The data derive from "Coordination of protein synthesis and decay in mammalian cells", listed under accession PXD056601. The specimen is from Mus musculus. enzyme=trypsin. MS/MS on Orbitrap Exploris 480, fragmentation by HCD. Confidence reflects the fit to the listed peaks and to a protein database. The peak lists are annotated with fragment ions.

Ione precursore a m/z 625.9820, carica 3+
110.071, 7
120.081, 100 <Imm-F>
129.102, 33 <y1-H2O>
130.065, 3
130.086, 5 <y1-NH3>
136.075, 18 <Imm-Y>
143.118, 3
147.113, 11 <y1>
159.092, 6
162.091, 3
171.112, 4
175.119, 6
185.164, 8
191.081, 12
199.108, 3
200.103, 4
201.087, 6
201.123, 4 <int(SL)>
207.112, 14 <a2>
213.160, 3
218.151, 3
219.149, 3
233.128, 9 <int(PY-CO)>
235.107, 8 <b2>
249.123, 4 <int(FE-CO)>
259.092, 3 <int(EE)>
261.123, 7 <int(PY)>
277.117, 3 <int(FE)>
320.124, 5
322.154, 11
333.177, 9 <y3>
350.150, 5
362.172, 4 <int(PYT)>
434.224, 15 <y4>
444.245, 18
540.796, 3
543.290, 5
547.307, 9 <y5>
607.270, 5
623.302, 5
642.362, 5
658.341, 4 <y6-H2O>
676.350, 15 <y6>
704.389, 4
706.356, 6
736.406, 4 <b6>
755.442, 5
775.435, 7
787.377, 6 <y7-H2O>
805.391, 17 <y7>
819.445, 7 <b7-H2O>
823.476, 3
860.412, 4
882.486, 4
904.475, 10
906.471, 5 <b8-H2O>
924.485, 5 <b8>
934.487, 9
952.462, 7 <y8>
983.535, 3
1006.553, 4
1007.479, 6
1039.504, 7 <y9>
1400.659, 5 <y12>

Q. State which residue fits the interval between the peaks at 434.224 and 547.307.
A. The gap amounts to 113.083; the matching residue is leucine or isoleucine (L/I) at residue mass 113.084.

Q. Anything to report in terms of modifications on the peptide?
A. No, there is none to report.

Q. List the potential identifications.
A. FSLKPYTSFEELTGEK
Estimated confidence: 99%
Alternative assignments: n/a